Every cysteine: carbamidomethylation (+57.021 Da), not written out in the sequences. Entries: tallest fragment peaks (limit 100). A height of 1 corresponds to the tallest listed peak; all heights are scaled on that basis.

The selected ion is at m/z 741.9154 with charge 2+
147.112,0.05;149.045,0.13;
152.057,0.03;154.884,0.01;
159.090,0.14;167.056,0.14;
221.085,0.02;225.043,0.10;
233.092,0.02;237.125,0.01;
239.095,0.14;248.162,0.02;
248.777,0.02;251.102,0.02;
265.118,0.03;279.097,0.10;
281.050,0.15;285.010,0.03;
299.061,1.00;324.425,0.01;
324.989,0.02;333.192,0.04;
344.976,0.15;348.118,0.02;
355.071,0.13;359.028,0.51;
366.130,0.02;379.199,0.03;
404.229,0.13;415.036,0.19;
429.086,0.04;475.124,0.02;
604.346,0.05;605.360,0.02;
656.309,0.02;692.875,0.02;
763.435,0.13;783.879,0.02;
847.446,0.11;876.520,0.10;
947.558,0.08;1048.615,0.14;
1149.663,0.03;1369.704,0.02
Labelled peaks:
y(1) 147.112
y(2) 248.162
y(3) 379.199
y(5) 605.360
y(7) 763.435
y(8) 876.520
y(9) 947.558
y(10) 1048.615
y(11) 1149.663
Peptide: LGYTTALGTILMTK, 90%
Mods: none
Chemical formula: C67H115N15O20S
Theoretical neutral mass: 1481.8164 Da
Precursor mass error: -0.1 ppm
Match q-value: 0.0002
Neutral mass: 1481.816 Da
Order not fixed by the main ion series: L1-Y3, G8-T9

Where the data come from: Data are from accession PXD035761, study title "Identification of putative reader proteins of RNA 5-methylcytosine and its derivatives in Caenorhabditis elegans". Sample organism: Caenorhabditis elegans. Experimental condition: material: whole worm lysate, RNA bait pulldown; time: gravid adult; medium: NGM plates with E. coli HB101. The peptides result from digestion with trypsin. Spectra were acquired on Q Exactive. Fragment peaks have been charge-reduced to 1+ wherever their charge could be determined.